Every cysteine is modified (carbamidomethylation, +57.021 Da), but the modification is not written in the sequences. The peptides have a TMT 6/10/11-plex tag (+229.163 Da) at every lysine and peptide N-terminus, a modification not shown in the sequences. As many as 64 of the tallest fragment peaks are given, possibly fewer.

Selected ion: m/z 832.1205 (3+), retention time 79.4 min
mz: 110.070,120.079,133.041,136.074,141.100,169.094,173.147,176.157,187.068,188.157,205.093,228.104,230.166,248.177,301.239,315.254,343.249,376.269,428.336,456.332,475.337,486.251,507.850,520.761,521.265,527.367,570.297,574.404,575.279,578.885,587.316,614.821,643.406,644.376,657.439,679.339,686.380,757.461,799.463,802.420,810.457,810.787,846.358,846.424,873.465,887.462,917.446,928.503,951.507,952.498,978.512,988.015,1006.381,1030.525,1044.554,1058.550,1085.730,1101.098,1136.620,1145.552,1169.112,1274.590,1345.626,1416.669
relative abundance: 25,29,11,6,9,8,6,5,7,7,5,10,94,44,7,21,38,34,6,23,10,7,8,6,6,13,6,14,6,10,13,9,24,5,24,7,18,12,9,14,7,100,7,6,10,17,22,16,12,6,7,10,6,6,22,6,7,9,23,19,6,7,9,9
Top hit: ILACDDLDEAAKM(+15.99)VVK (confidence 0.99)
Mods: oxidation on M13 | Elemental formula: C100[13C]12H191N22[15N]3O33S2 | Calculated mass: 2493.3791 Da | Intensity explained: 52% | Cleavages seen: 14 of 15 | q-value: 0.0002 | Protein: Succinate--CoA ligase [ADP-forming] subunit beta, mitochondrial (Sucla2, Q9Z2I9) | Location: 427-442 | Species: Mus musculus | Order not fixed by the main ion series: C4-D5
Fragment assignments:
ion	m/z
immonium C(cam)	133.041
cleaved tag	230.166
a1	315.254
b1	343.249
y1	376.269
a2	428.336
b2	456.332
y2	475.337
b3	527.367
y3	574.404
y4-64	657.439
b5	802.420
prec-64^3+	810.787
b12^2+	887.462
b6	917.446
b7	1030.525
y6-64	1085.730
b8	1145.552
b9	1274.590
b10	1345.626
b11	1416.669

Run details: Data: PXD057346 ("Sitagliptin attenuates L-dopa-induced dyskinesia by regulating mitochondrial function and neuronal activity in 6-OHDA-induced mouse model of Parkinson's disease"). Organism(s): Mus musculus. The proteins had been digested by trypsin. Peptides were fragmented with HCD and the spectra were recorded on Orbitrap Exploris 240.